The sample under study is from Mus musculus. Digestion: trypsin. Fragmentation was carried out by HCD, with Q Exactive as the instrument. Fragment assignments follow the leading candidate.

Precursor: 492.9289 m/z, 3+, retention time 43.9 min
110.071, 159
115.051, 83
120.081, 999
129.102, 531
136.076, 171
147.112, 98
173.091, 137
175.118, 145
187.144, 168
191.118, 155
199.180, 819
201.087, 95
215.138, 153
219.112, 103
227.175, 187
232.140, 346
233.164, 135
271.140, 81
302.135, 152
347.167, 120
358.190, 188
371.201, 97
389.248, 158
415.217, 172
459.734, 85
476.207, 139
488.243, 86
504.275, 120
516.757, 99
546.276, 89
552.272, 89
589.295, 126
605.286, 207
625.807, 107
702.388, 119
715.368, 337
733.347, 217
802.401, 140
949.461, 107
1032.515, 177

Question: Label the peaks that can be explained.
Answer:
| m/z | ion |
|---|---|
| 147.112 | y1 |
| 389.248 | y2 |
| 504.275 | y3 |
| 715.368 | y5 |
| 358.190 | y5 2+ |
| 802.401 | y6 |
| 949.461 | y7 |
| 215.138 | b2 |
| 415.217 | b4 |
| 129.102 | y1-H2O |
| 187.144 | a2 |
| 302.135 | int TAE |
| 120.081 | imm. F |

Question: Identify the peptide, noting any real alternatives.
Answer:
- ITAEIFSPNDK(gg)K, probability 0.99

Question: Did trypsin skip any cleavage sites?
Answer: Missed sites: 0.

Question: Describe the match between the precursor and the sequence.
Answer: We calculate m/z 492.9279, so the error is +1.9 ppm.